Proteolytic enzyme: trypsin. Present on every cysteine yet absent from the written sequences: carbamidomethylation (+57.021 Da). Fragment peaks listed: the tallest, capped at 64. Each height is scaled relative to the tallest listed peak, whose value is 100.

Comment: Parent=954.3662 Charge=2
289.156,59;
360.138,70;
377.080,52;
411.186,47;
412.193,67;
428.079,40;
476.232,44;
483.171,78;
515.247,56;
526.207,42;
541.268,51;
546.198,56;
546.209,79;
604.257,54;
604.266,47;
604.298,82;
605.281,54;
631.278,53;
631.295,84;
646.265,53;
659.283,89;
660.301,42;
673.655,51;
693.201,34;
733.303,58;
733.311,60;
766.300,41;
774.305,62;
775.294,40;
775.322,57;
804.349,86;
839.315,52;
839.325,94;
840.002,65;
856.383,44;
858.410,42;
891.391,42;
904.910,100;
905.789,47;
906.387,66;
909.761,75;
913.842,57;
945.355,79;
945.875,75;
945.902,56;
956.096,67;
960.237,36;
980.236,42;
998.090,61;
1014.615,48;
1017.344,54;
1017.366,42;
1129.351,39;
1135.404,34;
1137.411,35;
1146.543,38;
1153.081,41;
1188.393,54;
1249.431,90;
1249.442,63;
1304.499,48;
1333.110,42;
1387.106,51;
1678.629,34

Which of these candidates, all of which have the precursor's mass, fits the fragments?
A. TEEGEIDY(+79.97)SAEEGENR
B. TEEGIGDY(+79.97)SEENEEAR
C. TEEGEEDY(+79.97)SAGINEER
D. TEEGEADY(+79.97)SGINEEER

Answer A: TEEGEIDY(+79.97)SAEEGENR. Match counts for b and y ions: 12 for A, 2 for B, 3 for C and 3 for D.

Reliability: 0.98
Fragment ions:
y2: 289.156
y5: 604.266
y6: 733.311
y7: 804.349
y8: 891.391
y10: 1249.442
y14(2+): 839.315
b3: 360.138
b5: 546.209
b6: 659.283
b7: 774.305
b8: 1017.344
a6: 631.295
parent-H2O(2+): 945.355